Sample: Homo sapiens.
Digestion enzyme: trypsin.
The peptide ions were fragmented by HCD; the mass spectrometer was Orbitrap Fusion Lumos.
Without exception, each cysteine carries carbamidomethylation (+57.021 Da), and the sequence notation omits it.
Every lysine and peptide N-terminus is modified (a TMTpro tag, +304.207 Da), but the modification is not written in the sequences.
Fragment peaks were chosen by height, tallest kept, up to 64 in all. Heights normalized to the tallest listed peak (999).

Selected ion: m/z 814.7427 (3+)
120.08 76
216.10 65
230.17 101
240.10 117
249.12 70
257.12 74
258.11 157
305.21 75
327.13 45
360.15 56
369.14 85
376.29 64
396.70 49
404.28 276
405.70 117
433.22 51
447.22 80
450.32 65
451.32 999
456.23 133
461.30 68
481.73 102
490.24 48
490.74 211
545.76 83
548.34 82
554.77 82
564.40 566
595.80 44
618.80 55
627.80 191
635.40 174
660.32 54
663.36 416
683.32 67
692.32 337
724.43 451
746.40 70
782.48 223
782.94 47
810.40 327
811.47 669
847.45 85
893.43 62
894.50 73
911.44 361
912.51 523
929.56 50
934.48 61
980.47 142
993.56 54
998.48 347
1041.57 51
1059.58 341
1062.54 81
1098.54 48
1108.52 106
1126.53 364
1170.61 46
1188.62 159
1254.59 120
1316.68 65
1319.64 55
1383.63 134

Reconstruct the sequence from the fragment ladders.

The precursor's neutral mass is 2441.206 Da, given m/z 814.7427 and charge 3+.

In the y series, reading runs from the C-terminus and begins at water plus a proton (19.018):
y1 451.32: +432.30 = K(+304.21)
y2 564.40: +113.08 = L/I
y3 724.43: +160.03 = C(+57.02)
y4 811.47: +87.04 = S
y5 912.51: +101.04 = T
y6 1059.58: +147.07 = F
y7 1188.62: +129.04 = E
y8 1316.68: +128.06 = Q
Remainder from the last y ion to MH+: 1125.53 = a gap, left open

Beginning at a proton (1.007), read the b ions from the N-terminus:
b1 404.28: +403.27 = V with the terminal +304.21
b2 461.30: +57.02 = G
b3 548.34: +87.04 = S
b4 663.36: +115.02 = D
b5 810.40: +147.04 = M(+15.99)
b6 911.44: +101.04 = T
b7 998.48: +87.04 = S
b8 1126.53: +128.05 = Q
b9 1254.59: +128.06 = Q
b10 1383.63: +129.04 = E

The match is the peptide VGSDM[Oxidation]TSQQEFTSCLK. Its calculated mass is 2441.206 Da. These steps cannot tell L from I.

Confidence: 0.99
Peak annotations: 451.32 y1, 564.40 y2, 724.43 y3, 811.47 y4, 912.51 y5, 1059.58 y6, 1188.62 y7, 1316.68 y8, 404.28 b1, 461.30 b2, 548.34 b3, 663.36 b4, 810.40 b5, 911.44 b6, 998.48 b7, 1126.53 b8, 1254.59 b9, 1383.63 b10, 894.50 y5-H2O, 1041.57 y6-H2O, 1170.61 y7-H2O, 746.40 b5-CH4SO, 847.45 b6-CH4SO, 893.43 b6-H2O, 934.48 b7-CH4SO, 980.47 b7-H2O, 1062.54 b8-CH4SO, 1108.52 b8-H2O, 1319.64 b10-CH4SO, 376.29 a1, 1098.54 a8, 216.10 int(SQ), 240.10 int(QE-H2O), 249.12 int(FT), 257.12 int(QQ), 258.11 int(QE), 120.08 imm. F, 305.21 intact tag